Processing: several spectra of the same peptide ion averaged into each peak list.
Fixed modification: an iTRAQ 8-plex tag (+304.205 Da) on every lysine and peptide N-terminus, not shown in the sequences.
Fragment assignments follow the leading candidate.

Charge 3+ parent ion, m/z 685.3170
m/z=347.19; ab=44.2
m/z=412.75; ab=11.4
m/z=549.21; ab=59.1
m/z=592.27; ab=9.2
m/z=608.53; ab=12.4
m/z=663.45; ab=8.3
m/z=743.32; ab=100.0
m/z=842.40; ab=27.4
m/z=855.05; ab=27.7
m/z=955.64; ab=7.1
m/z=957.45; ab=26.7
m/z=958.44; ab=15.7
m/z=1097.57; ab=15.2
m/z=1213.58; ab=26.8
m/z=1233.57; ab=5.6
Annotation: 347.19 y3 | 412.75 y8-H2O^2 | 549.21 y5 | 592.27 b3 | 608.53 y11-H2O^2 | 743.32 y7 | 842.40 y8 | 957.45 y9 | 958.44 y9+i | 1097.57 b7 | 1233.57 y11
Candidate sequences:
1) DATNDFEDVGHSDTAR (90%)
PTMs: only the fixed ones
Intensity explained: 82%
Backbone bonds with an ion: 7 of 15
Taxon: Arabidopsis thaliana

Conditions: Sample: Arabidopsis thaliana. Acquired with CID fragmentation. Fragment masses are of low resolution, good to about 0.5 m/z.